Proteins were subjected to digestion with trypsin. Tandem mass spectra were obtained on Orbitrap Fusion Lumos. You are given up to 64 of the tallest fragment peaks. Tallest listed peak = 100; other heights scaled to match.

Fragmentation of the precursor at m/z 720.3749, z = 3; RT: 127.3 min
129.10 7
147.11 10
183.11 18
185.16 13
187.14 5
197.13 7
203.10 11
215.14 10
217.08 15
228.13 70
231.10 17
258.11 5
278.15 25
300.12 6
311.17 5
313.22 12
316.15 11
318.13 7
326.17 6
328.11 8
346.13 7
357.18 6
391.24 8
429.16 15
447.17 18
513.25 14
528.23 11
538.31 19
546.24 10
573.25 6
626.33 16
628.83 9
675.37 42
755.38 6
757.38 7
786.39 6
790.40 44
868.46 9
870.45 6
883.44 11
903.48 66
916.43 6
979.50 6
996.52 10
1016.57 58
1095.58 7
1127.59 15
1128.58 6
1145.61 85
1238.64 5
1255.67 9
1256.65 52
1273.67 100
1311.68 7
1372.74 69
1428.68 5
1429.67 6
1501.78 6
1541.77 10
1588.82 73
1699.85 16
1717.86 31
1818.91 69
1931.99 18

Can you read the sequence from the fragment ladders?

Precursor (3+) at m/z 720.3749: neutral mass 2158.103 Da.

y ions: C-terminus first, starting mass water plus a proton (19.018):
y1 147.11: +128.09 = K
y2 278.15: +131.04 = M
y3 391.24: +113.09 = L/I
y4 538.31: +147.07 = F
y5 675.37: +137.06 = H
y6 790.40: +115.03 = D
y7 903.48: +113.08 = L/I
y8 1016.57: +113.09 = L/I
y9 1145.61: +129.04 = E
y10 1273.67: +128.06 = Q
y11 1372.74: +99.07 = V
y12 1501.78: +129.04 = E
y13 1588.82: +87.04 = S
y14 1717.86: +129.04 = E
y15 1818.91: +101.05 = T
y16 1931.99: +113.08 = L/I
From the final y ion to the full peptide (MH+): 227.12 = a gap that fits A + R, or L/I + N, or Q + V (order open)

Beginning at a proton (1.007), read the b ions from the N-terminus:
b ion 228.13: +227.12 = a gap that fits A + R, or L/I + N, or Q + V (order open)
b ion 1256.65: +1028.52 = a gap, not read here

Combined: (227.12 Da)LTESEVQELLDHFLMK. These steps give only the mass of each gap. Leu and Ile weigh the same, so both are written L.

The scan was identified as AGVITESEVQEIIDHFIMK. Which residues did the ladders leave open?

227.12 = AGV (calculated 227.127)
Peptide mass: 2158.098 Da (calculated).

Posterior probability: 0.99
Matched peaks:
147.11,y1
278.15,y2
391.24,y3
538.31,y4
675.37,y5
790.40,y6
903.48,y7
1016.57,y8
1145.61,y9
1273.67,y10
1372.74,y11
1501.78,y12
1588.82,y13
1717.86,y14
1818.91,y15
1931.99,y16
228.13,b3
1256.65,b12
129.10,y1-H2O
1127.59,y9-H2O
1128.58,y9-NH3
1255.67,y10-H2O
628.83,y10-NH3++
786.39,y13-NH3++
1699.85,y14-H2O
868.46,b9-H2O
996.52,b10-H2O
1238.64,b12-H2O
187.14,internal IT-CO
197.13,internal IT-H2O
203.10,internal TE-CO
215.14,internal IT
217.08,internal ES
231.10,internal TE
258.11,internal QE
300.12,internal TES-H2O
316.15,internal SEV
318.13,internal TES
328.11,internal ESE-H2O
346.13,internal ESE
357.18,internal EVQ
447.17,internal TESE
513.25,internal IDHF